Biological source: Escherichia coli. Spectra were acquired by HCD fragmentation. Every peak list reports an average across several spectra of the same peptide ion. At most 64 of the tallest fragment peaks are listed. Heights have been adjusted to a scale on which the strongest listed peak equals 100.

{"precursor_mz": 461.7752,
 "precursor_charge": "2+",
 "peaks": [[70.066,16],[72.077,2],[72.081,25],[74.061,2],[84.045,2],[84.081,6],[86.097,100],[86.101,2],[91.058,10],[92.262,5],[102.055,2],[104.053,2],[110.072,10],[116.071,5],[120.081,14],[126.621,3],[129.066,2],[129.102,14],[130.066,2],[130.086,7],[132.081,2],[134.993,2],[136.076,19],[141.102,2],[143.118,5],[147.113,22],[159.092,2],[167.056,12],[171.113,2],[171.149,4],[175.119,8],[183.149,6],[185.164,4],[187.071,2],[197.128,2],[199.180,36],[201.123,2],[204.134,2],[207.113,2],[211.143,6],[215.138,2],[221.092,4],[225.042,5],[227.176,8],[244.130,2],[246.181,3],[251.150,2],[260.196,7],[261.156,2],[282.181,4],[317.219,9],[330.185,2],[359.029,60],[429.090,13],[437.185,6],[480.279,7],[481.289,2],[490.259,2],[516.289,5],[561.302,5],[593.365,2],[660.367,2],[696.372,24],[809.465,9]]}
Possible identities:
1. LLCLYGLK, almost certain
Theoretical neutral mass: 921.5358 Da
Share of listed intensity explained: 52%
Bond coverage: 7 of 7
Organism: Escherichia coli
Explained peaks:
147.113,y1+
260.196,y2+
317.219,y3+
480.279,y4+
593.365,y5+
696.372,y6+
809.465,y7+
227.176,b2+
330.185,b3+
129.102,y1-H2O+
130.086,y1-NH3+
199.180,a2+
143.118,int. GL-CO
171.113,int. GL
221.092,int. YG
437.185,int. CLYG
84.081,imm(K-NH3)
86.097,imm(L/I)
136.076,imm(Y)
481.289,y4+ 13C